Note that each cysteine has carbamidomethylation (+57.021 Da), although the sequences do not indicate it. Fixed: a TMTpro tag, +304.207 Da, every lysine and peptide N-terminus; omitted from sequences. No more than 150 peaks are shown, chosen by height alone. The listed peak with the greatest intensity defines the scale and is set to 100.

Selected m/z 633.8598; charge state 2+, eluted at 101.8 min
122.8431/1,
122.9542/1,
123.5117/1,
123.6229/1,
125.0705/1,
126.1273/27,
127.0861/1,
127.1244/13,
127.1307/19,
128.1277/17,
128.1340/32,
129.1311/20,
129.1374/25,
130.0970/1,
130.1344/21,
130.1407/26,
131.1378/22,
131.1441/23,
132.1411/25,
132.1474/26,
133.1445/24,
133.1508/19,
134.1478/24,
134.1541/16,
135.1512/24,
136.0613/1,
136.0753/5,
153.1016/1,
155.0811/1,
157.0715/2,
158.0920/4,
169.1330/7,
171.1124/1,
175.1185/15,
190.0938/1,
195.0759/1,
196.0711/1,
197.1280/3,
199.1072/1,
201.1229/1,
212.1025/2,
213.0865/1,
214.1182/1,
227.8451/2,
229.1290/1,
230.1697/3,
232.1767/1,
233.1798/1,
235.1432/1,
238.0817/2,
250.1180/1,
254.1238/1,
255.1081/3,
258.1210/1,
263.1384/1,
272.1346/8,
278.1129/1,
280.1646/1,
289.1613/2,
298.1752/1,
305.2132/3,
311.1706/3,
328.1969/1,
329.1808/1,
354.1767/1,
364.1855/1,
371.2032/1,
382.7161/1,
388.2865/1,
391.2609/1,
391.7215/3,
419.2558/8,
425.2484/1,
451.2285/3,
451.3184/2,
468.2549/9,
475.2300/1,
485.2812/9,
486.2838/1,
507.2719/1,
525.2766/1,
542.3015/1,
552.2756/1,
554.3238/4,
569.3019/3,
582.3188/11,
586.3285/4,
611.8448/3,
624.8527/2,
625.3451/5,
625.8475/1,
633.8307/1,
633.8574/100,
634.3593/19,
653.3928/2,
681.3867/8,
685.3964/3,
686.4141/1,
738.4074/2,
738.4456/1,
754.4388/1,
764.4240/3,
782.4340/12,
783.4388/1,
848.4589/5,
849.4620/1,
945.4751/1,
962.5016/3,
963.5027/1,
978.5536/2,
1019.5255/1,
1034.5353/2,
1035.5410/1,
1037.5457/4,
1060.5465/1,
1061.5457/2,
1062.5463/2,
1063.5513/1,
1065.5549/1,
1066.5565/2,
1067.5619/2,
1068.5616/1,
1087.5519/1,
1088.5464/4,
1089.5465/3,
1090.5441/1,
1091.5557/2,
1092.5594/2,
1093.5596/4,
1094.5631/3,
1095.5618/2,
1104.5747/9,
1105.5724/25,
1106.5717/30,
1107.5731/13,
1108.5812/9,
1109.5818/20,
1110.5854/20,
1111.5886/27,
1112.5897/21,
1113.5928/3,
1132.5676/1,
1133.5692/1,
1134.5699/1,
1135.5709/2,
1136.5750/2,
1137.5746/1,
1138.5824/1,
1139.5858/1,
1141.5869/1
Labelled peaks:
  126.1273 reporter ion
  127.1244 reporter ion
  127.1307 reporter ion
  128.1277 reporter ion
  128.1340 reporter ion
  129.1311 reporter ion
  129.1374 reporter ion
  130.1344 reporter ion
  130.1407 reporter ion
  131.1378 reporter ion
  131.1441 reporter ion
  132.1411 reporter ion
  132.1474 reporter ion
  133.1445 reporter ion
  133.1508 reporter ion
  134.1478 reporter ion
  134.1541 reporter ion
  135.1512 reporter ion
  136.0753 imm(Y)
  158.0920 y1-17
  175.1185 y1
  272.1346 y2-17
  280.1646 internal VTP-18
  289.1613 y2
  298.1752 internal VTP
  305.2132 tag ion
  311.1706 internal PVN
  364.1855 internal YVT
  371.2032 y3-17
  391.2609 a1
  419.2558 b1
  468.2549 y4-17
  485.2812 y4
  486.2838 y4 isotope
  554.3238 a2
  569.3019 y5-17
  582.3188 b2
  586.3285 y5
  624.8527 precursor-18(2+)
  625.3451 precursor-17(2+)
  625.8475 precursor-17(2+) isotope
  633.8574 precursor(2+)
  634.3593 precursor(2+) isotope
  653.3928 a3
  681.3867 b3
  685.3964 y6
  754.4388 a4
  764.4240 b4-18
  782.4340 b4
  783.4388 b4 isotope
  848.4589 y7
  849.4620 y7 isotope
  978.5536 b6
Top hit: NYVTPVNR, 0.99
PTMs: only the fixed ones
Calculated monoisotopic mass: 1265.7053 Da
Intensity explained: 68%
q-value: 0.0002
Species: Homo sapiens
Measured neutral mass: 1265.705 Da

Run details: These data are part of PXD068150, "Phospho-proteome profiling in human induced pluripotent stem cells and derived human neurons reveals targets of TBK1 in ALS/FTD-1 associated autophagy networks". The sample originates from Homo sapiens. Sample details: method: TMTpro 18-plex, Orbitrap HCD MS2. The protein sample was treated with trypsin for digestion. The peptide ions were fragmented by HCD.